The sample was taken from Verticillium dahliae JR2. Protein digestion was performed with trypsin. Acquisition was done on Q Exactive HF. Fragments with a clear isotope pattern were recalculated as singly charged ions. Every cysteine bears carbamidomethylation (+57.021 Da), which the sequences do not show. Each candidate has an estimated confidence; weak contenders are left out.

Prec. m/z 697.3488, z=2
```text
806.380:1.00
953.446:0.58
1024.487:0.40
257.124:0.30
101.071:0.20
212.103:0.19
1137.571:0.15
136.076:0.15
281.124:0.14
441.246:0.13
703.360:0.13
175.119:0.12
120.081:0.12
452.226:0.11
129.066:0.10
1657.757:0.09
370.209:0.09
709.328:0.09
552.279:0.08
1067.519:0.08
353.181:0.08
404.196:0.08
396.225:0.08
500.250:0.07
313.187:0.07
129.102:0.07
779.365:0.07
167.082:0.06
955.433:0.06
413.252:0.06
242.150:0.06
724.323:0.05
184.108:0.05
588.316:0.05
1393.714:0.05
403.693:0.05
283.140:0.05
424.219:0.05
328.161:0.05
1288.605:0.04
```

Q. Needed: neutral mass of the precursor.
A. 1392.683 Da = 2 × (m/z − 1.00728).

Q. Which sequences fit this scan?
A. GAQLAFPGAEGYGR [0.99]

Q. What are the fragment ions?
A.
101.071  a2
120.081  immonium F
129.066  b2
136.076  immonium Y
175.119  y1
242.150  internal QL
257.124  b3
313.187  internal AQL
353.181  b4-NH3
370.209  b4
403.693  y8 2+
413.252  a5
424.219  b5-NH3
441.246  b5
452.226  y4
588.316  b6
709.328  y7
806.380  y8
953.446  y9
1024.487  y10
1137.571  y11

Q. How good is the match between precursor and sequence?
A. The computed m/z is 697.3466; the error is therefore +3.2 ppm.

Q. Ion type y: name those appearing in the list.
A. y1, y4, y7, y8, y9, y10 and y11.

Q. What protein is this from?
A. Pectate lyase (BJF96_g3552, A0AA44WP29), residues 307 to 320; the same sequence is also encoded elsewhere (other genes: 1).

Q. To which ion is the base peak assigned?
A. Peak m/z 806.380 -> y8: the last 8 residues (PGAEGYGR), charge 1+.